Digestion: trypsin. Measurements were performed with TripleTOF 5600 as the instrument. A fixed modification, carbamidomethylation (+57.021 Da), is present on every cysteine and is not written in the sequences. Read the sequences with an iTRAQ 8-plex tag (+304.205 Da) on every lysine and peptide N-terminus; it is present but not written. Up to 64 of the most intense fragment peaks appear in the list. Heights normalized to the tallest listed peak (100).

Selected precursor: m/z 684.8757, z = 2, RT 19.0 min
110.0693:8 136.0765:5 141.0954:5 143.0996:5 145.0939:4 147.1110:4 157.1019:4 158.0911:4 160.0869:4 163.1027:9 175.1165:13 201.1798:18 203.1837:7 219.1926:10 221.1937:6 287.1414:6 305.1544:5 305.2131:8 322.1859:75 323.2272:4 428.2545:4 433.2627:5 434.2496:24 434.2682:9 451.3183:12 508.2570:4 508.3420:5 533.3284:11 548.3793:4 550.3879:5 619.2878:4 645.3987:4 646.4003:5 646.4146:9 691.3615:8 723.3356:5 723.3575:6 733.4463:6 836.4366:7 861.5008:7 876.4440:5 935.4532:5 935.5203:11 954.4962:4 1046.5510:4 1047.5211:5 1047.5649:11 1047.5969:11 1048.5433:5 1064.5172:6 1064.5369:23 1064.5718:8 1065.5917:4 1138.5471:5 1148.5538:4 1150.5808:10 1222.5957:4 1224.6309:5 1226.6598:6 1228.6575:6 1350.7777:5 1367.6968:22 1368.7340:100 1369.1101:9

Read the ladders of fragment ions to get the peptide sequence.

The precursor ion at m/z 684.8757 carries charge 2+, so its neutral mass is 1367.737 Da.

y ladder (C-terminus first), start = water + proton (19.018):
y1 175.1165: +156.0987 = R
y2 322.1859: +147.0694 = F
y? 508.2570: +186.0711 = perhaps W, or A + D, or E + G (order unknown)
y? 723.3356: +215.0786 = perhaps N + T, or Q + S (order unknown)
y? 836.4366: +113.1010 = L/I
Interval from the last y ion to the full peptide (MH+): 532.31 = perhaps D + L/I, or E + V, or M + P, or N + N, after taking off the terminal +304.21 (order unknown)

The b-ion series, read from the N-terminus, with a start of 1.007 (one proton):
b1 434.2496: +433.2423 = E with the terminal +304.21
b2 533.3284: +99.0788 = V
b3 646.4146: +113.0862 = L/I
b4 733.4463: +87.0317 = S
b5 861.5008: +128.0545 = Q
b? 1047.5649: +186.0641 = perhaps W, or A + D, or E + G (order unknown)
Remaining mass between the last b ion and MH+ - H2O: 303.17 = perhaps F + R (order unknown)

Partial sequence: EVLSQ{186.0641}FR. L stands for leucine or isoleucine, which have the same mass.

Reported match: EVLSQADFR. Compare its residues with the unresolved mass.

186.0641: AD, 186.064 by calculation
Its calculated mass is 1367.735 Da, and the precursor gives 1367.737.

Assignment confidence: 0.99
Matched peaks: [(175.1165, "y1"), (322.1859, "y2"), (508.2570, "y4"), (723.3356, "y6"), (836.4366, "y7"), (434.2496, "b1"), (533.3284, "b2"), (646.4146, "b3"), (733.4463, "b4"), (861.5008, "b5"), (1047.5649, "b7"), (158.0911, "y1-NH3"), (619.2878, "y5-NH3"), (428.2545, "VLSQ internal"), (305.2131, "intact tag")]